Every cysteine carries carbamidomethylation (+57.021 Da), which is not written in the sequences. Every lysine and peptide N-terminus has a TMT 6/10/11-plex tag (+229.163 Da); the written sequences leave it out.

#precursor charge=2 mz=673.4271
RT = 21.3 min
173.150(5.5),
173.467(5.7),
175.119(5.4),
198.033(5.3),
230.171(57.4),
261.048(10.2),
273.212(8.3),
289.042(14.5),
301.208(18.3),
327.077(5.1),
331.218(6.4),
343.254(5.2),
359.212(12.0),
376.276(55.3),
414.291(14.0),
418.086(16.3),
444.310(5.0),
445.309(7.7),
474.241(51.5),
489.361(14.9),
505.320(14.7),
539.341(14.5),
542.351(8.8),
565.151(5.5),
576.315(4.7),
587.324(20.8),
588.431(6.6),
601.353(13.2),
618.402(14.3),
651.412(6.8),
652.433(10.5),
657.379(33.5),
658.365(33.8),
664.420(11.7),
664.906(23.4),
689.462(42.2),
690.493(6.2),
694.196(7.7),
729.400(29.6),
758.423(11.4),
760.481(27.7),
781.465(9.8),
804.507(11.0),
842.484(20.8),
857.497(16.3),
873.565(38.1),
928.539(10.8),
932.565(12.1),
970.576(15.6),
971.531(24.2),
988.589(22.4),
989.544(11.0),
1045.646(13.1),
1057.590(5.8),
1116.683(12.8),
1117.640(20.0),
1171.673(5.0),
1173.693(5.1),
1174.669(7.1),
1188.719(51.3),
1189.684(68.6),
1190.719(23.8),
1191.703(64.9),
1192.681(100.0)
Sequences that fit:
1) ALQN(+0.98)TVLK - 99%
Chemical formula: C55[13C]8H110N12[15N]2O17
Theoretical neutral mass: 1344.8382 Da
Precursor error: +1.0 ppm
Matched intensity: 27%
Source protein: Fructose-bisphosphate aldolase 1, chloroplastic (ALDCHL, Q42690)
Protein positions: 319-326
Taxon: Chlamydomonas reinhardtii
Precursor neutral mass: 1344.840 Da
Residues the ladder does not order: none
Fragment ions:
intact tag: 230.171
a1+: 273.212
b1+: 301.208
y1+: 376.276
b2+: 414.291
y2+: 489.361
b3+: 542.351
y3+: 588.431
b4+: 657.379
p-H2O++: 664.420
p-NH3++: 664.906
b5+: 758.423
y5+: 804.507
b6+: 857.497
y6+: 932.565
b7+: 970.576
y7+: 1045.646

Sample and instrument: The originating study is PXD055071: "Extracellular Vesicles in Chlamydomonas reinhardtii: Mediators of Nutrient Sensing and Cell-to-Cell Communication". The sample originates from Chlamydomonas reinhardtii. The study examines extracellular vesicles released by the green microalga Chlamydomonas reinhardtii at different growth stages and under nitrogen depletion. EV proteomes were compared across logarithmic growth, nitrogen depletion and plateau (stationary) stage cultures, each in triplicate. Recorded for this sample: material: extracellular vesicles from culture medium. The protease here was trypsin. Mass spectrometer Orbitrap Fusion, fragmentation HCD.